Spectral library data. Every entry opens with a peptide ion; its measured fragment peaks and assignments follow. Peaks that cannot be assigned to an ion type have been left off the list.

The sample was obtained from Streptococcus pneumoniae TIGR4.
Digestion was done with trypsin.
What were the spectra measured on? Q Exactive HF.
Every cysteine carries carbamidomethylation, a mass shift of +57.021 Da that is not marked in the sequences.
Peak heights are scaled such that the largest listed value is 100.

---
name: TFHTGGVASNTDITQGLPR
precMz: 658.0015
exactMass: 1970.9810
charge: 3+
peaks:
- {mz: 175.118, intensity: 17, label: "y1"}
- {mz: 255.144, intensity: 37, label: "y2-NH3"}
- {mz: 272.171, intensity: 62, label: "y2"}
- {mz: 315.164, intensity: 12, label: "int. TGGV"}
- {mz: 353.154, intensity: 12, label: "int. HTGG"}
- {mz: 386.184, intensity: 24, label: "b3"}
- {mz: 442.279, intensity: 76, label: "y4"}
- {mz: 553.299, intensity: 17, label: "y5-NH3"}
- {mz: 570.337, intensity: 59, label: "y5"}
- {mz: 601.269, intensity: 17, label: "b6"}
- {mz: 671.385, intensity: 100, label: "y6"}
- {mz: 682.319, intensity: 14, label: "b7-H2O"}
- {mz: 700.336, intensity: 24, label: "b7"}
- {mz: 784.464, intensity: 38, label: "y7"}
- {mz: 899.502, intensity: 35, label: "y8"}
Probability: 99%